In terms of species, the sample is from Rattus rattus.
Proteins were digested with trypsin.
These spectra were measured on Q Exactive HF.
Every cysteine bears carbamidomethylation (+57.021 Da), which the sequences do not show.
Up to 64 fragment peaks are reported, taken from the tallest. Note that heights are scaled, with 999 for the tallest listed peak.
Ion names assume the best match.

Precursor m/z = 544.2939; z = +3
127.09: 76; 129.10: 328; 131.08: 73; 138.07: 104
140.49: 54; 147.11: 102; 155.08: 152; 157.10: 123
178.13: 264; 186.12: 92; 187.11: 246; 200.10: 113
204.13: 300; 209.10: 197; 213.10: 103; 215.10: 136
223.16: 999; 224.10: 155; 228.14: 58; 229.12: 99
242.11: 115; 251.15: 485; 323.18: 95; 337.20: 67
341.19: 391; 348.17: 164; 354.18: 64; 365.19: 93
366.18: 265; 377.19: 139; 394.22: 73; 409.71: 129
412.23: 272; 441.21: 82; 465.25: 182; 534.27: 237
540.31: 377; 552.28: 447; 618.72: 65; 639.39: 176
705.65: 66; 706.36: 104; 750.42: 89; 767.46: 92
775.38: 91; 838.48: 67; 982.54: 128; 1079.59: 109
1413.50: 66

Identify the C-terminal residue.
The residue is lysine (K).

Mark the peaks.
{"127.09": "int(PG-CO)", "129.10": "y1-H2O", "147.11": "y1", "155.08": "int(PG)", "186.12": "y2-H2O", "187.11": "y2-NH3", "200.10": "int(AQ)", "204.13": "y2", "209.10": "int(AH)", "215.10": "int(DV)", "223.16": "a2", "224.10": "int(SPG-H2O)", "229.12": "int(ID)", "242.11": "int(SPG)", "251.15": "b2", "323.18": "y3-H2O", "337.20": "int(KAH)", "341.19": "y3", "348.17": "b3-H2O", "366.18": "b3", "394.22": "y4-H2O", "412.23": "y4", "441.21": "int(PGSAQ)", "465.25": "b4", "534.27": "b5-H2O", "552.28": "b5", "639.39": "y6", "706.36": "b7", "750.42": "y7-NH3", "767.46": "y7", "775.38": "b8-H2O", "838.48": "y8", "982.54": "y10", "1079.59": "y11"}

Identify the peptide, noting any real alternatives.
HIDVSPGSAQVKAHGK (prob. 0.99)